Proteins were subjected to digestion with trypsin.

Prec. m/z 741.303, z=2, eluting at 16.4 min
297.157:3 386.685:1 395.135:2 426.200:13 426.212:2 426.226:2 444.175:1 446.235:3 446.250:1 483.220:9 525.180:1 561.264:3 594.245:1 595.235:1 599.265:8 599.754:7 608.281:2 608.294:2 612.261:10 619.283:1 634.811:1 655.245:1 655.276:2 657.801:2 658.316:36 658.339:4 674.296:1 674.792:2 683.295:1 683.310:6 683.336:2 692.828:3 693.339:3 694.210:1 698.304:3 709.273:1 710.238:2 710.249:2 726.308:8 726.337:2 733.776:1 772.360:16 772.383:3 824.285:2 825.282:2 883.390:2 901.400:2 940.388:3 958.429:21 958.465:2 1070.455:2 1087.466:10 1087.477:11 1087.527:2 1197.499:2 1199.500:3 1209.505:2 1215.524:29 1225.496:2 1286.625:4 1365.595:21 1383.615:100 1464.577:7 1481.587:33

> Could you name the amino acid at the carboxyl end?
Arginine (R).

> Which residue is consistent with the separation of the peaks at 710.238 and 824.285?
The two peaks differ by 114.047; this matches asparagine (N), residue mass 114.043.

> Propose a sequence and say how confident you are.
- S[Phospho]VQEGENPDDGVR (confidence 0.99)

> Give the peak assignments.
[(297.16, "b3-H3PO4"), (386.69, "y7^2+"), (395.14, "b3"), (426.20, "b4-H3PO4"), (444.18, "int. QEGE"), (446.24, "y4"), (483.22, "b5-H3PO4"), (561.26, "y5"), (599.27, "y11-H2O^2+"), (599.75, "y11-NH3^2+"), (612.26, "b6-H3PO4"), (657.80, "y12^2+"), (658.32, "y6"), (710.24, "b6"), (726.31, "b7-H3PO4"), (772.36, "y7"), (824.29, "b7"), (883.39, "y8-H2O"), (901.40, "y8"), (958.43, "y9"), (1087.47, "y10"), (1209.51, "b12-H3PO4"), (1215.52, "y11"), (1481.59, "precursor")]

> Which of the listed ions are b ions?
b3, b6 and b7.